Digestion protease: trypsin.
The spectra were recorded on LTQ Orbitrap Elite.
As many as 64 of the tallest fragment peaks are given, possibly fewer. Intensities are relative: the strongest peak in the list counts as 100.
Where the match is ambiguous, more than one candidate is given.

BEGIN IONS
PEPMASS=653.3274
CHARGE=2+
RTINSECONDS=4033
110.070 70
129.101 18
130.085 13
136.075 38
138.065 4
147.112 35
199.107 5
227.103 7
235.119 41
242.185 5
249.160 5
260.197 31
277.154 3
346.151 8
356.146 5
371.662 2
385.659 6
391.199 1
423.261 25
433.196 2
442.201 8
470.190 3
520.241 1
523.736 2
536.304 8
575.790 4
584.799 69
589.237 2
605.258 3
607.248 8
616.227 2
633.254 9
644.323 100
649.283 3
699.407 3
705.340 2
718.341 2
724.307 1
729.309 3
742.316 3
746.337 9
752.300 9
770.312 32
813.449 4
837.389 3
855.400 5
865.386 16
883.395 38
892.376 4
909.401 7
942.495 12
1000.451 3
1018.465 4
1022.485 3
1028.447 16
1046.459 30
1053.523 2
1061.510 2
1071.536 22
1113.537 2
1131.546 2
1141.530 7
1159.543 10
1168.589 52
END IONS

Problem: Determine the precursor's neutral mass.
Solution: First m/z − 1.00728, then × 2: 1304.640 Da.

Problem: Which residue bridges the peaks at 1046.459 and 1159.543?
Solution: Spacing 113.084 -> leucine or isoleucine (L/I), residue mass 113.084.

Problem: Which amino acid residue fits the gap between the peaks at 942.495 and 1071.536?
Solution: The gap amounts to 129.041; the matching residue is glutamate (E) at residue mass 129.043.

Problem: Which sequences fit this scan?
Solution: {"HPEENYIYLK": "confident, 99%"}

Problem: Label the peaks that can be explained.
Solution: Imm-H at 110.070; y1-H2O at 129.101; y1-NH3 at 130.085; Imm-Y at 136.075; y1 at 147.112; PE-CO internal at 199.107; PE internal at 227.103; b2 at 235.119; y2-H2O at 242.185; YI-CO internal at 249.160; y2 at 260.197; YI internal at 277.154; b3-H2O at 346.151; PEE internal at 356.146; b6 2+ at 385.659; NYI internal at 391.199; y3 at 423.261; b7-H2O 2+ at 433.196; b7 2+ at 442.201; PEEN internal at 470.190; ENYI internal at 520.241; b8 2+ at 523.736; y9-H2O 2+ at 575.790; y9 2+ at 584.799; b5-H2O at 589.237; b5 at 607.248; PEENY internal at 633.254; prec-H2O 2+ at 644.323; y5 at 699.407; a6 at 742.316; PEENYI internal at 746.337; b6-H2O at 752.300; b6 at 770.312; y6 at 813.449; a7 at 855.400; b7-H2O at 865.386; b7 at 883.395; y7 at 942.495; a8 at 1018.465; b8-H2O at 1028.447; b8 at 1046.459; y8-H2O at 1053.523; y8 at 1071.536; a9 at 1131.546; b9-H2O at 1141.530; b9 at 1159.543; y9 at 1168.589

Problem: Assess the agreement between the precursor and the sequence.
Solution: The m/z calculates to 653.3273, so the error is +0.1 ppm.